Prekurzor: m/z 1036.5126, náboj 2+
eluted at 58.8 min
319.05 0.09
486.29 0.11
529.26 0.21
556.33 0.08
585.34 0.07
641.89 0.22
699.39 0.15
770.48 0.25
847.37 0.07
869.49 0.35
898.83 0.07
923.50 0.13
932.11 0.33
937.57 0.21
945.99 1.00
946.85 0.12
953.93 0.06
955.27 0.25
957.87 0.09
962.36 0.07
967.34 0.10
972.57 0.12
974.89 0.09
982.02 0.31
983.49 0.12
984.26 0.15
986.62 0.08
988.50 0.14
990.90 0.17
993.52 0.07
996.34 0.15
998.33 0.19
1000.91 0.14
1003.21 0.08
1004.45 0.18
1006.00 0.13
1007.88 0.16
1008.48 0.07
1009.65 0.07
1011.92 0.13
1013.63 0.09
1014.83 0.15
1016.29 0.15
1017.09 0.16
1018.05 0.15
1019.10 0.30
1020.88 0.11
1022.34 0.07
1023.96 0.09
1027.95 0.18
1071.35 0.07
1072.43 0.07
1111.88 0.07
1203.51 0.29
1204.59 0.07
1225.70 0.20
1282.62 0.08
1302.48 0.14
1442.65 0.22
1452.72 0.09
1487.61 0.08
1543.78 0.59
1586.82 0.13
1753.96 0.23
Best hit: [TMT6plex]-GAQVNAVNQNGC[Carbamidomethyl]TPLHY
Est. probability: 0.99
Modified residues: a TMT 6/10/11-plex tag on the N-terminus and carbamidomethylation on C12; Chemical formula: C85[13C]4H139N26[15N]O28S; Calculated mass: 2071.0108 Da; Error: -0.1 ppm; Bonds covered: 12 of 16; Taxon: Homo sapiens; Observed mass: 2071.011 Da; Specificity: one end was not made by the enzyme; Order taken from the database: G1-Q3, Q9-N10, P14-L15
What each peak is:
  319.05 y2
  529.26 y4
  847.37 y7
  1203.51 y10
  1302.48 y11
  1487.61 y13
  1586.82 y14
  486.29 b3
  585.34 b4
  699.39 b5
  770.48 b6
  869.49 b7
  983.49 b8
  1225.70 b10
  1282.62 b11
  1442.65 b12
  1543.78 b13
  1753.96 b15
  945.99 b16^2
  1071.35 y9-18
  1072.43 y9-17
  1204.59 y10 isotope

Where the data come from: Material from Homo sapiens was analysed. The proteins were cleaved with trypsin. Setup: Orbitrap Fusion Lumos, CID. Fragments were measured at unit resolution, so match them within 0.5 m/z.